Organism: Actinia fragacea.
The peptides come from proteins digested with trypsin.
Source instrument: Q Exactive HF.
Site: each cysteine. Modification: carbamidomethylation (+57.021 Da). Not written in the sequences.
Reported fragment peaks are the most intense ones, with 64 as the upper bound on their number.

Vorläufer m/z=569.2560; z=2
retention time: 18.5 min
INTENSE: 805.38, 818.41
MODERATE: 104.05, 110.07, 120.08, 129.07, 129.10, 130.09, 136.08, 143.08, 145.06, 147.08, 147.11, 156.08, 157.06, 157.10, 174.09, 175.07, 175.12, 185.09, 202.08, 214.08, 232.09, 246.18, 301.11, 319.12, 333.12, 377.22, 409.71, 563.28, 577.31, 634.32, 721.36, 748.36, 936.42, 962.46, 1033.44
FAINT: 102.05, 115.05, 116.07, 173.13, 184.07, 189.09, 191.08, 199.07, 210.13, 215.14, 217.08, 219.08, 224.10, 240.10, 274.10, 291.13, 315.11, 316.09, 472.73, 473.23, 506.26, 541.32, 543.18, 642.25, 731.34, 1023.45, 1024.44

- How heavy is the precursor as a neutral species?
  1136.497 Da, where the mass equals 2 times (m/z − 1.00728).

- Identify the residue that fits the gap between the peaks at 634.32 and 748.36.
  Gap 114.04: asparagine (N), residue mass 114.04.

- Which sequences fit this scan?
  - NSMGNAGEMVK 99%

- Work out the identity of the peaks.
  805.38 = y8; 634.32 = y6; 174.09 = a2; 936.42 = y9; 202.08 = b2; 129.10 = y1-H2O; 104.05 = imm M; 147.11 = y1; 563.28 = y5; 748.36 = y7; 130.09 = y1-NH3; 377.22 = y3; 129.07 = int(AG); 333.12 = b3; 246.18 = y2; 184.07 = b2-H2O; 191.08 = int(SM-CO); 315.11 = b3-H2O; 102.05 = imm E; 1023.45 = y10; 731.34 = y7-NH3; 506.26 = y4; 316.09 = b3-NH3; 219.08 = int(SM)

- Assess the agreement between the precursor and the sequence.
  Calculated m/z 569.2550 implies an error of +1.8 ppm.